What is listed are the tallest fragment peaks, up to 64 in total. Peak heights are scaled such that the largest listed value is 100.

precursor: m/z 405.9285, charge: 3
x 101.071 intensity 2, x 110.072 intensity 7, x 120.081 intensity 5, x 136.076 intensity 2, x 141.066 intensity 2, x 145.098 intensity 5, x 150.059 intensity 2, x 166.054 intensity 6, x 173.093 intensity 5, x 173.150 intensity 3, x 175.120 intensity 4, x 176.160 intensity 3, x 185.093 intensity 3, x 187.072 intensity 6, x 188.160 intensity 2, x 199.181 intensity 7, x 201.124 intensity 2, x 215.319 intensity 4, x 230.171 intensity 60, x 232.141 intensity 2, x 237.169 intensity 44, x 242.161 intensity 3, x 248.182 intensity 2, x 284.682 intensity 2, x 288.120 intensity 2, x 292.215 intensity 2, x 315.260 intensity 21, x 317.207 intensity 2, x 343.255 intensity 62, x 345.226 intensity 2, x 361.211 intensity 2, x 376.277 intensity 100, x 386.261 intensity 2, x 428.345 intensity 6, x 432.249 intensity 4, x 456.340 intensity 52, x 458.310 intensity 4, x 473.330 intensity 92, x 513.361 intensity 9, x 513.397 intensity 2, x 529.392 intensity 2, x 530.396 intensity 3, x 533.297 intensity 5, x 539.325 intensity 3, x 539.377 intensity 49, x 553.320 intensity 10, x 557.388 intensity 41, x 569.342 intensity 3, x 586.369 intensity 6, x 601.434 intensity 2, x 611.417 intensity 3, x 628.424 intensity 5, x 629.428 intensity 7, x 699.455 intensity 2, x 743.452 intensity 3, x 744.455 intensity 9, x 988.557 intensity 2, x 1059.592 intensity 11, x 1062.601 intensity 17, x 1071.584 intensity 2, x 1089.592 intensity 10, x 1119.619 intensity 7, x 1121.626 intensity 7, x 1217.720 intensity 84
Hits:
  [TMT6plex]-LLTADPK[TMT6plex] (favoured)
  [TMT6plex]-IITADPK[TMT6plex] (outside chance)
Identified fragments for the first candidate:
145.098,internal-TA-CO
173.093,internal-TA
187.072,internal-AD
230.171,intact tag
237.169,y2^2
288.120,internal-TAD
315.260,a1
343.255,b1
376.277,y1
428.345,a2
456.340,b2
473.330,y2
529.392,a3
539.377,b3-H2O
557.388,b3
628.424,b4
743.452,b5

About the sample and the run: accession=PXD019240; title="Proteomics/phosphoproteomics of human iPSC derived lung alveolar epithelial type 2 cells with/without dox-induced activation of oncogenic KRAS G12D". Origin (species): Homo sapiens. Sample conditions: strain: iPSC line with NKX2-1 GFP and SFTPC tdTomato reporters; material: iPSC-derived alveolar epithelial type 2 cells; genotype: doxycycline-inducible KRAS G12D in AAVS1; extract: whole proteome; tmt mix: doxycycline vs vehicle. Proteolytic enzyme: trypsin. Note that the instrument was Q Exactive HF-X. Multiply charged fragments may be listed at their singly charged m/z, since the data were charge-deconvoluted.